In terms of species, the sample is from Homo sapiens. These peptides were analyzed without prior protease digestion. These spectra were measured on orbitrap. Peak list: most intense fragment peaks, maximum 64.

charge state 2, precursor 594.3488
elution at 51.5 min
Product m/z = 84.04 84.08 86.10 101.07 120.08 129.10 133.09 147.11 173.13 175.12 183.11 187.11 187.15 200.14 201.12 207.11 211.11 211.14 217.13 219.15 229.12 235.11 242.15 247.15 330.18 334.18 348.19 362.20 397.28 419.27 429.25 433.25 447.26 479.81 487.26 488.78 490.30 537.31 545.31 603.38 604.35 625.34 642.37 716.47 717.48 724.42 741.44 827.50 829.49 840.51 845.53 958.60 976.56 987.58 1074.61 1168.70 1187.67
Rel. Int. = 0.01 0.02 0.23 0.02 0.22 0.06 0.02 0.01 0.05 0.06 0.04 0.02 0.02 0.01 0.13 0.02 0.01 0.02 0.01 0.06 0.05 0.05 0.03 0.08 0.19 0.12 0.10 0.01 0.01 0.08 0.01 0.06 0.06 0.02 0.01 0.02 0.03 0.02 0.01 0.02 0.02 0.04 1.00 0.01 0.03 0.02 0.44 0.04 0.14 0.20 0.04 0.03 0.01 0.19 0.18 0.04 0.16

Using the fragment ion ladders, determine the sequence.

A neutral mass of 1186.683 Da follows from the precursor at m/z 594.3488 with charge 2+.

y-ion series, C-terminus onward, starting at 19.018 (water plus a proton):
y1 175.12: +156.10 = R
y? 545.31: +370.19 = residues left unassigned
y? 642.37: +97.06 = P
y? 741.44: +99.07 = V
y? 840.51: +99.07 = V
y? 987.58: +147.07 = F
y? 1074.61: +87.03 = S
Remainder from the last y ion to MH+: 113.08 = L/I

From a start of one proton (1.007), the b ions read from the N-terminal end:
b2 201.12: +200.11 = possibly L/I + S, or T + V (order not shown)
b3 348.19: +147.07 = F
b4 447.26: +99.07 = V

Sequence with mass gaps: LSFVVP[370.19 Da]R. L stands for leucine or isoleucine, which have the same mass.

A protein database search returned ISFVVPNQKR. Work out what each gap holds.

NQK accounts for the 370.19 gap (calc. 370.196).
Total: 1186.682 Da calculated, 1186.683 Da from the precursor.

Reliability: near certain, 99%
Annotated peaks:
  642.37 y5
  741.44 y6
  86.10 immonium L/I
  120.08 immonium F
  840.51 y7
  330.18 b3-H2O
  987.58 y8
  1074.61 y9
  201.12 b2
  334.18 internal SFV
  348.19 b3
  247.15 internal FV
  419.27 a4
  175.12 y1
  219.15 internal FV-CO
  447.26 b4
  433.25 internal SFVV
  235.11 internal SF
  173.13 a2
  625.34 y5-NH3
  183.11 b2-H2O
  84.08 immonium K-NH3
  207.11 internal SF-CO
  101.07 immonium Q
  724.42 y6-NH3
  545.31 y4
  84.04 immonium Q-NH3
  429.25 b4-H2O
Likely co-fragmented peptide: EVIQLIKTNK, 2+, precursor 593.36. Ions: y1 147.11, b2 229.12, y3 362.20, y4 490.30, y5 603.38, y6 716.47